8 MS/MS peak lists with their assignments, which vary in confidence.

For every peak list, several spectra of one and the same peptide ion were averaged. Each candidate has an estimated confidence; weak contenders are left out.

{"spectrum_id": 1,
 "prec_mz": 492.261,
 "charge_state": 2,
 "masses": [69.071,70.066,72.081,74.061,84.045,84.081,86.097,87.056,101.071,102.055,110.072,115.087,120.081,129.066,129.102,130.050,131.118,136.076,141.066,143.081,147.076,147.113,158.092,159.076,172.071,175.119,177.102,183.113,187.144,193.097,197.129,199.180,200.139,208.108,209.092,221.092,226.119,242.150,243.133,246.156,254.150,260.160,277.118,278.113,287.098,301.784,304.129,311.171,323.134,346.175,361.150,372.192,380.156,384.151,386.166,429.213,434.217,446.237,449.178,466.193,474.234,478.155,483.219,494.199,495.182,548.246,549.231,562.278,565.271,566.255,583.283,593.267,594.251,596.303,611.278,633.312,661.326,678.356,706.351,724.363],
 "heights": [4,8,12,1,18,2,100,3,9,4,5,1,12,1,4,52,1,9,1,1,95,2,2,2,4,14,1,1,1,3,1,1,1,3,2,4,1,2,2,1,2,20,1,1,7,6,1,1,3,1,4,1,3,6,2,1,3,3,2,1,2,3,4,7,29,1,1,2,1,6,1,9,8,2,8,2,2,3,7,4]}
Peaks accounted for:
m/z 86.097: imm L/I
m/z 147.076: y1
m/z 130.050: y1-NH3
m/z 495.182: b5-NH3
m/z 260.160: y2
m/z 84.045: imm Q-NH3
m/z 72.081: imm V
m/z 593.267: b6-H2O
m/z 101.071: a1
m/z 611.278: b6
m/z 70.066: imm P
m/z 594.251: b6-NH3
m/z 706.351: b7-H2O
m/z 494.199: b5-H2O
m/z 287.098: NGD internal
m/z 384.151: PNGD internal
m/z 483.219: PNGDV internal
m/z 724.363: b7
m/z 172.071: NG internal
m/z 323.134: b3-NH3
m/z 87.056: imm N
m/z 208.108: b2-H2O
m/z 380.156: b4-NH3
m/z 386.166: NGDV internal
m/z 596.303: PNGDVI internal
m/z 242.150: y2-H2O
m/z 243.133: y2-NH3
m/z 209.092: b2-NH3
m/z 583.283: a6
m/z 226.119: b2
m/z 129.066: y1-H2O
Peptide matches:
1. QPNGDVIIQ (0.99)

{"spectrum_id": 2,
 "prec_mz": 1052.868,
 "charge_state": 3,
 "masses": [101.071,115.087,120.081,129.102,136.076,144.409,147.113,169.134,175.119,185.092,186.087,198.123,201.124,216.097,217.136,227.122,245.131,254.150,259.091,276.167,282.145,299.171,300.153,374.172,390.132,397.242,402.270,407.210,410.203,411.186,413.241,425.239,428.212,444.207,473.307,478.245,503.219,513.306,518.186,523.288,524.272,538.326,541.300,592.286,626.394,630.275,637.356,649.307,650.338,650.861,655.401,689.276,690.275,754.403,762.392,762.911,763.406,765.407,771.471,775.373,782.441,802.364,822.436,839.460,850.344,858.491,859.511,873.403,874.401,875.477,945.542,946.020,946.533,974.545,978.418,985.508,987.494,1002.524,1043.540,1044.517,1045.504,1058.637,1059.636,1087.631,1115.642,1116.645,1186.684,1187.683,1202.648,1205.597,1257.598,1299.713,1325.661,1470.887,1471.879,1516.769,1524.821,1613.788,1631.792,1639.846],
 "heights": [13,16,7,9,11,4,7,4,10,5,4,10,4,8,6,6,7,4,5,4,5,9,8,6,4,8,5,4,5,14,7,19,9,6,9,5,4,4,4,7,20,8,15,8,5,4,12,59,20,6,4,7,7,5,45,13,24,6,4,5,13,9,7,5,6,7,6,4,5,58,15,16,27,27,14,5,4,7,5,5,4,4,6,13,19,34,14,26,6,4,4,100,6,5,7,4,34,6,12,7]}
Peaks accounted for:
m/z 1299.713: y12
m/z 649.307: y6
m/z 875.477: y8
m/z 762.392: y7
m/z 1524.821: y14
m/z 974.545: y9
m/z 763.406: y14++ isotope
m/z 524.272: b5-NH3
m/z 425.239: PDLV internal
m/z 541.300: b5
m/z 411.186: b4-NH3
m/z 762.911: y14++
m/z 101.071: a1
m/z 782.441: b7
m/z 1087.631: y10
m/z 637.356: b6-NH3
m/z 136.076: imm Y
m/z 175.119: y1
m/z 299.171: b3
m/z 428.212: b4
m/z 592.286: y5
m/z 538.326: PDLVI internal
m/z 300.153: GIE internal
m/z 523.288: b5-H2O
m/z 1002.524: b9
m/z 1639.846: y15
m/z 822.436: b8-NH3
m/z 413.241: GIEL internal
m/z 765.407: b7-NH3
m/z 1202.648: y11
m/z 478.245: y4
m/z 839.460: b8
m/z 410.203: b4-H2O
m/z 754.403: y14-NH3++
m/z 282.145: b3-NH3
m/z 985.508: b9-NH3
m/z 276.167: y2
m/z 513.306: a5
m/z 407.210: y3
m/z 1257.598: b12-H2O
m/z 186.087: b2
Peptide matches:
1. QGIELIQGYDASQ[+0.9840]LDPQPDLVIIGNAMTR (0.75)
2. QGIELIQGYDASQLDPQ[+0.9840]PDLVIIGNAMTR (0.20)

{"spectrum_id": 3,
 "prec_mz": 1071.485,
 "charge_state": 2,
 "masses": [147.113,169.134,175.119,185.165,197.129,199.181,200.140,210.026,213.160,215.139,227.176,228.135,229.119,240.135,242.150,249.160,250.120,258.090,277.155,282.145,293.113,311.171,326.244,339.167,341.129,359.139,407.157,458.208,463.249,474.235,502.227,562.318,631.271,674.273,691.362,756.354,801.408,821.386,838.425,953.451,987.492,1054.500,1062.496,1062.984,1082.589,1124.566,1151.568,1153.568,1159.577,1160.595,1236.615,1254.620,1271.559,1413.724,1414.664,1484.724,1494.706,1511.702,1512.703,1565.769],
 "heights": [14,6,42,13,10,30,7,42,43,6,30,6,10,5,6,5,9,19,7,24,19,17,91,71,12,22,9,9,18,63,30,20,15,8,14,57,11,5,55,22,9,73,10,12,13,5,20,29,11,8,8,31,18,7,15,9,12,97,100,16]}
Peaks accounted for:
m/z 1512.703: y12 isotope
m/z 1511.702: y12
m/z 1054.500: y8
m/z 339.167: b4
m/z 474.235: a5
m/z 756.354: y12++
m/z 838.425: y6
m/z 175.119: y1
m/z 1254.620: y10
m/z 502.227: b5
m/z 1153.568: y9
m/z 282.145: b3
m/z 953.451: y7
m/z 359.139: PC[+57.0215]T internal
m/z 562.318: y4
m/z 293.113: YE internal
m/z 258.090: PC[+57.0215] internal
m/z 463.249: y3
m/z 311.171: a4
m/z 631.271: b6
m/z 691.362: y5
m/z 341.129: PC[+57.0215]T-H2O internal
m/z 229.119: EV internal
m/z 197.129: a2
m/z 407.157: GGYE internal
m/z 458.208: PC[+57.0215]TV internal
m/z 674.273: PC[+57.0215]TVTD internal
m/z 1236.615: y10-H2O
m/z 228.135: IGG internal
Peptide matches:
1. Q[-17.0265]IGGYEPC[+57.0215]TVTDFEVC[+57.0215]KR (0.99)

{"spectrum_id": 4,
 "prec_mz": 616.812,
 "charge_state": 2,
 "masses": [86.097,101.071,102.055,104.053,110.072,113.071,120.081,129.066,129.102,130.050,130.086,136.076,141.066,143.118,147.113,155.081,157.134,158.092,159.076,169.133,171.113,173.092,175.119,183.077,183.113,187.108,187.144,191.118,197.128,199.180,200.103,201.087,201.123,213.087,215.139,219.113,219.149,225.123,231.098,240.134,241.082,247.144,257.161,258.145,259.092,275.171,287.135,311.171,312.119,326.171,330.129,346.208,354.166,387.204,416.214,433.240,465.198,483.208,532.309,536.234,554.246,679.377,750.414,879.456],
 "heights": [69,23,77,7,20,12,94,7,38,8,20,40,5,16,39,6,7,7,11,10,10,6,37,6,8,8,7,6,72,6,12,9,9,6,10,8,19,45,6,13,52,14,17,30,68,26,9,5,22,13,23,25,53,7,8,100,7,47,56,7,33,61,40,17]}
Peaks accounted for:
m/z 433.240: y4
m/z 120.081: imm F
m/z 102.055: imm E
m/z 197.128: a2
m/z 86.097: imm L/I
m/z 259.092: EE internal
m/z 679.377: y6
m/z 532.309: y5
m/z 354.166: b3
m/z 241.082: EE-H2O internal
m/z 483.208: b4
m/z 225.123: b2
m/z 750.414: y7
m/z 147.113: y1
m/z 129.102: y1-H2O
m/z 554.246: b5
m/z 258.145: y2-NH3
m/z 275.171: y2
m/z 346.208: y3
m/z 330.129: EEA internal
m/z 101.071: imm Q
m/z 312.119: EEA-H2O internal
m/z 130.086: y1-NH3
m/z 219.149: FV-CO internal
m/z 879.456: y8
m/z 257.161: y2-H2O
m/z 247.144: FV internal
m/z 326.171: a3
m/z 200.103: AQ internal
m/z 159.076: SA internal
m/z 287.135: SAQ internal
m/z 201.087: EA internal
m/z 187.108: VS internal
m/z 416.214: y4-NH3
m/z 219.113: AF internal
m/z 465.198: b4-H2O
m/z 536.234: b5-H2O
m/z 191.118: AF-CO internal
m/z 231.098: EE-CO internal
m/z 183.077: EA-H2O internal
m/z 173.092: EA-CO internal
m/z 141.066: SA-H2O internal
Peptide matches:
1. Q[-17.0265]LEEAFVSAQK (0.99)

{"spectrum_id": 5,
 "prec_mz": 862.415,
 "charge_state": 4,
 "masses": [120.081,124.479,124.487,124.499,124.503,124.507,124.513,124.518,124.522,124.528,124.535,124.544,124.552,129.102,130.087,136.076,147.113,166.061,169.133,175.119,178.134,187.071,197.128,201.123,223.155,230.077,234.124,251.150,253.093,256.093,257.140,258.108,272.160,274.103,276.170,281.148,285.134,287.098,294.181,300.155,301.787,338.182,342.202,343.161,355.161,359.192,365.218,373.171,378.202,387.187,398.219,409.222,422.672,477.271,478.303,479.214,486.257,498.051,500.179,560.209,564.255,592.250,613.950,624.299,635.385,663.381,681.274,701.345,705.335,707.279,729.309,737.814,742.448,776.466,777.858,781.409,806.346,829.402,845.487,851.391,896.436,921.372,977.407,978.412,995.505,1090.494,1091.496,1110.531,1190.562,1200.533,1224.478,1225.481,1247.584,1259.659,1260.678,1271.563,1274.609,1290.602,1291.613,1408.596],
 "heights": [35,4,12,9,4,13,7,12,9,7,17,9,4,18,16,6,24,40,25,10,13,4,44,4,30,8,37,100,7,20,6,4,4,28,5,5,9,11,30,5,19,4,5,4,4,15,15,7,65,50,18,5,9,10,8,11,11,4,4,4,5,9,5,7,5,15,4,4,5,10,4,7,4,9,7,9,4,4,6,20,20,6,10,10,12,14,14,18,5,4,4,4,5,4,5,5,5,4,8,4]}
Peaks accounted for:
m/z 120.081: imm F
m/z 1091.496: b29+++
m/z 1090.494: y9
m/z 978.412: y8 isotope
m/z 977.407: y8
m/z 175.119: y1
m/z 1290.602: y11
Peptide matches:
1. PNHSVQIGIRTEFDKDN[+0.9840]GFTVLDAC[+57.0215]QVNDR (0.50)
2. PN[+0.9840]HSVQIGIRTEFDKDNGFTVLDAC[+57.0215]QVNDR (0.10)

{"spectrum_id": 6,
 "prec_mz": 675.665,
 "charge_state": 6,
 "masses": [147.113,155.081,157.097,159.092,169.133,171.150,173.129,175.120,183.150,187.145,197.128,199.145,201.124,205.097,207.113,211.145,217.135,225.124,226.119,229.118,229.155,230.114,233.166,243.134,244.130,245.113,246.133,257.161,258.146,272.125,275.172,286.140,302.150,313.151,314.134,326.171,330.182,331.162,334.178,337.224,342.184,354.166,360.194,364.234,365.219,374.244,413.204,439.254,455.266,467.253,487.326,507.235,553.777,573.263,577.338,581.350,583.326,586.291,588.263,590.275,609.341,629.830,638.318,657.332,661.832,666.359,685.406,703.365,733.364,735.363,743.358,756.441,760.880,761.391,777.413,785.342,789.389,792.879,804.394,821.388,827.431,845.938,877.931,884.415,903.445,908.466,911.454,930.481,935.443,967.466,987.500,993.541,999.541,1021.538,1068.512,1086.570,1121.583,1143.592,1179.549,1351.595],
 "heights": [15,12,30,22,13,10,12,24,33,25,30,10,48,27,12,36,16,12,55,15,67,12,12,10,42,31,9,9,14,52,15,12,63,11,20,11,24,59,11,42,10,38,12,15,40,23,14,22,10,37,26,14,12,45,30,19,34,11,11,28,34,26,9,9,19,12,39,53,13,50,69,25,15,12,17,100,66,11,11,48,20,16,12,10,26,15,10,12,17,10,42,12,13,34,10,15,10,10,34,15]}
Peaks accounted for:
m/z 1179.549: y10
m/z 590.275: y10++
m/z 147.113: y1
m/z 1351.595: y12
m/z 733.364: y6
m/z 586.291: y5
m/z 804.394: y7
m/z 967.466: y8
m/z 638.318: y17+++
Peptide matches:
1. Q[-17.0265]VGAATLSDIQVSN[+0.9840]GN[+0.9840]QQARITLSFIGDPDYAFSHQSK (0.60)

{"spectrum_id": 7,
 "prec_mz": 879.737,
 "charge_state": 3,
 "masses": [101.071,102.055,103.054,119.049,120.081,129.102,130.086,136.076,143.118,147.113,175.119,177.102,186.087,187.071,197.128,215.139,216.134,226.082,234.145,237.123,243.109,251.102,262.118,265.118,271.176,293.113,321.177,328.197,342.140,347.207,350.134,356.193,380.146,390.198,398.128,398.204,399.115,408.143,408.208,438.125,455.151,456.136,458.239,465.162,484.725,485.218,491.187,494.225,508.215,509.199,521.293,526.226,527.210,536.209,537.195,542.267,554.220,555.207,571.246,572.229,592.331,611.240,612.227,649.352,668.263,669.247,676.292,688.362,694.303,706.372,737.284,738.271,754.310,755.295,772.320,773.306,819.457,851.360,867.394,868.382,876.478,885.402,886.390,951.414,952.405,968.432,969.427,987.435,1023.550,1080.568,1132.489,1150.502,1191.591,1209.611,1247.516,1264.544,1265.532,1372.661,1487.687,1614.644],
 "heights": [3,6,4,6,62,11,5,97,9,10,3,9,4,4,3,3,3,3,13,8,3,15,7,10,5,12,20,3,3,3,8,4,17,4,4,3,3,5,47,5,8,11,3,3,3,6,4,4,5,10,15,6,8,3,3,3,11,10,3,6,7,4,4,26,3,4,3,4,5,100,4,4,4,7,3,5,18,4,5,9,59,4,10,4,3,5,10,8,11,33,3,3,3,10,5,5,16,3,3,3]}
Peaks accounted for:
m/z 706.372: y8
m/z 136.076: imm Y
m/z 120.081: imm F
m/z 876.478: y10
m/z 408.208: y4
m/z 1080.568: y12
m/z 649.352: y7
m/z 321.177: y3
m/z 819.457: y9
m/z 380.146: TYD internal
m/z 1265.532: b13
m/z 521.293: y5
m/z 234.145: y2
m/z 293.113: YE internal
m/z 456.136: b5-NH3
m/z 554.220: b6-H2O
m/z 129.102: y1-H2O
m/z 1023.550: y11
m/z 147.113: y1
m/z 886.390: b10
m/z 969.427: b11-H2O
m/z 555.207: b6-NH3
m/z 265.118: TY internal
m/z 1209.611: y13
m/z 868.382: b10-H2O
m/z 455.151: b5-H2O
m/z 350.134: YEG internal
m/z 987.435: b11
m/z 237.123: TY-CO internal
m/z 262.118: GFG internal
m/z 755.295: b9-H2O
m/z 592.331: y6
m/z 572.229: b6
m/z 102.055: imm E
m/z 1247.516: b13-H2O
m/z 130.086: y1-NH3
m/z 773.306: b9
m/z 408.143: DYE internal
m/z 612.227: b7-NH3
m/z 669.247: b8-NH3
m/z 688.362: y8-H2O
m/z 186.087: GGA internal
m/z 611.240: b7-H2O
m/z 398.128: b4-H2O
m/z 187.071: EG internal
m/z 390.198: y4-H2O
m/z 101.071: a1
m/z 226.082: b2-H2O
m/z 215.139: IT internal
m/z 1614.644: b16
m/z 216.134: y2-H2O
m/z 1150.502: b12
m/z 1132.489: b12-H2O
m/z 1191.591: y13-H2O
m/z 668.263: b8-H2O
m/z 465.162: DYEG internal
m/z 197.128: IT-H2O internal
m/z 399.115: b4-NH3
Peptide matches:
1. QN[+0.9840]GDGVGGSITYDYEGFGIGGAISSSK (0.99)

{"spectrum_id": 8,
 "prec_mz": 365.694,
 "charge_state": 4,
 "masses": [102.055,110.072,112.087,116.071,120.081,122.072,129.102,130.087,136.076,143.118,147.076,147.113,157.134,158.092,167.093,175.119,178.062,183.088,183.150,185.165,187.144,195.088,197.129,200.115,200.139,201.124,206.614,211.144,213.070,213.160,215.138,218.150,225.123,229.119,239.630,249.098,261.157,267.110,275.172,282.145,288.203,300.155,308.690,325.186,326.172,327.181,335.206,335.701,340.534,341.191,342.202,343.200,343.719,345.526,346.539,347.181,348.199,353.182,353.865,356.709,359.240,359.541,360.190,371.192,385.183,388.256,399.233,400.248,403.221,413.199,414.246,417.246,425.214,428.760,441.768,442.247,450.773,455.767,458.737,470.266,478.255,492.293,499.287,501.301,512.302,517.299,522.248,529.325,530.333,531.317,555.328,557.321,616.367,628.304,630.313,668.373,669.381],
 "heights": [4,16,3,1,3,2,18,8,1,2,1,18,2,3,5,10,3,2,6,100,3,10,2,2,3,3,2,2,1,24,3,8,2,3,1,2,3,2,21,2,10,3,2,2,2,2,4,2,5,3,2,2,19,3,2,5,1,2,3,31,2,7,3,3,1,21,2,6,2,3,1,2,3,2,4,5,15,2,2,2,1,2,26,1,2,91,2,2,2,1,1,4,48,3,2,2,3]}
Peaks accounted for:
m/z 129.102: y1-H2O
m/z 147.113: y1
m/z 110.072: imm H
m/z 218.150: y2
m/z 130.087: y1-NH3
m/z 183.150: a2
m/z 102.055: imm E
m/z 201.124: y2-NH3
m/z 200.139: y2-H2O
m/z 413.199: b4
m/z 668.373: y6
m/z 211.144: b2
m/z 326.172: b3
m/z 403.221: y7++
m/z 458.737: y8-H2O++
m/z 531.317: y5
Peptide matches:
1. PIDSLEHHAEIAK (0.90)

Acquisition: The origin of the sample is Escherichia coli. Dissociation method: HCD.